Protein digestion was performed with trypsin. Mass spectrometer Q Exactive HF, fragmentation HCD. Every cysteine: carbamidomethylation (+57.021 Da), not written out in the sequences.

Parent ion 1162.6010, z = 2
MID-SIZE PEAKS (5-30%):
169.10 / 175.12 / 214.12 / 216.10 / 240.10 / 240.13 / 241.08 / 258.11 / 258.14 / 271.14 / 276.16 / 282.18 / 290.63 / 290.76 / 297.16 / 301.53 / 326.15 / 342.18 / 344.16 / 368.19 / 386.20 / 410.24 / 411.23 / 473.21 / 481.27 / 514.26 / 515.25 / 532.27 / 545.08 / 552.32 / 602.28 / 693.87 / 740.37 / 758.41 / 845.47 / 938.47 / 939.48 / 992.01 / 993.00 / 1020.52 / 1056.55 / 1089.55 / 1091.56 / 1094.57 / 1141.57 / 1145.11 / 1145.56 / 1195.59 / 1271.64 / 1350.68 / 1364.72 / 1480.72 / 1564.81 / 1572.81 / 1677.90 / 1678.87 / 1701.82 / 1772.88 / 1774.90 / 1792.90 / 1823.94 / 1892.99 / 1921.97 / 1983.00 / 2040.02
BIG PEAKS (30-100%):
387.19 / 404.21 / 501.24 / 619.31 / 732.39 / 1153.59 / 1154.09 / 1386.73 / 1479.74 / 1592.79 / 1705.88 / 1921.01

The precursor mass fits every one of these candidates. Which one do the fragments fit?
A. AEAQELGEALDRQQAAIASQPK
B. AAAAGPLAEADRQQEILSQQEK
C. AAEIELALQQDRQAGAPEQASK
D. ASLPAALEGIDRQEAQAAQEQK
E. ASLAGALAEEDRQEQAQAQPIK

(B)

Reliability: 99%
Assigned peaks: y(5) 619.31 | parent-17^2 1154.09 | b(17) 1705.88 | y(6) 732.39 | b(16) 1592.79 | y(3)-17 387.19 | y(11) 1386.73 | b(15) 1479.74 | b(19) 1921.01 | parent-18^2 1153.59 | y(3) 404.21 | y(7) 845.47 | b(3) 214.12 | y(3)-18 386.20 | a(17) 1677.90 | y(20)^2 1091.56 | y(4)-18 514.26 | y(18)^2 1020.52 | y(14) 1701.82 | y(4)-17 515.25 | y(13) 1572.81 | y(15) 1772.88 | internal QE-18 240.10 | b(18) 1792.90 | y(2) 276.16 | y(4) 532.27 | a(19) 1892.99 | y(18) 2040.02 | b(11) 938.47 | b(18)-18 1774.90 | b(14) 1350.68 | b(7) 552.32 | y(17)^2 992.01 | a(16) 1564.81 | y(17) 1983.00 | internal SQ 216.10 | b(15)^2 740.37 | b(12) 1094.57 | b(21)^2 1089.55 | y(2)-18 258.14 | y(5)-17 602.28 | b(5) 342.18 | internal AAGP 297.16 | internal AAAG 271.14 | internal SQQ-18 326.15 | internal QE 258.11 | y(11)^2 693.87 | internal PLA 282.18 | internal SQQ 344.16